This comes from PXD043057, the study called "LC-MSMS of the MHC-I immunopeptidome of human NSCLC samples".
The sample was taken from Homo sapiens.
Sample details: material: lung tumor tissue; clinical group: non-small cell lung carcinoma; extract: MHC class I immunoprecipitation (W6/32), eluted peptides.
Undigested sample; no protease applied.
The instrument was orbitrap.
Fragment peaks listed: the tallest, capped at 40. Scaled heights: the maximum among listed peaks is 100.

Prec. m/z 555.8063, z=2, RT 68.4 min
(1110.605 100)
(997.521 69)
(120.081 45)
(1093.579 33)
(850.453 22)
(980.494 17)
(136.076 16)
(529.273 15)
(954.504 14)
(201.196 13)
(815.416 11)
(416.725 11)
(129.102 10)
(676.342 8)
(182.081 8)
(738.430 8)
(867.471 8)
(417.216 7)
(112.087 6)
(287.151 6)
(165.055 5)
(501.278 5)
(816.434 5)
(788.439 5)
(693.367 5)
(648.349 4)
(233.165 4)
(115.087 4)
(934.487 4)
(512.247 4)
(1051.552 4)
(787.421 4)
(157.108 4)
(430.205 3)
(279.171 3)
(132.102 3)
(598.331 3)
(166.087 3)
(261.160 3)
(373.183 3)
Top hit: RSEGVFRFL, secure, 99%
Modified residues: none | Calculated mass: 1109.5982 Da | Share of listed intensity explained: 55% | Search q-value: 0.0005 | Observed mass: 1109.598 Da
Assigned peaks: 112.087 [imm R-17] | 120.081 [imm F] | 132.102 [y(1)] | 261.160 [y(2)-18] | 279.171 [y(2)] | 373.183 [b(3)] | 416.725 [b(7)(2+)] | 430.205 [b(4)] | 501.278 [a(5)] | 512.247 [b(5)-17] | 529.273 [b(5)] | 648.349 [a(6)] | 676.342 [b(6)] | 738.430 [y(6)] | 815.416 [b(7)-17] | 850.453 [y(7)-17] | 867.471 [y(7)] | 954.504 [y(8)] | 1110.605 [p]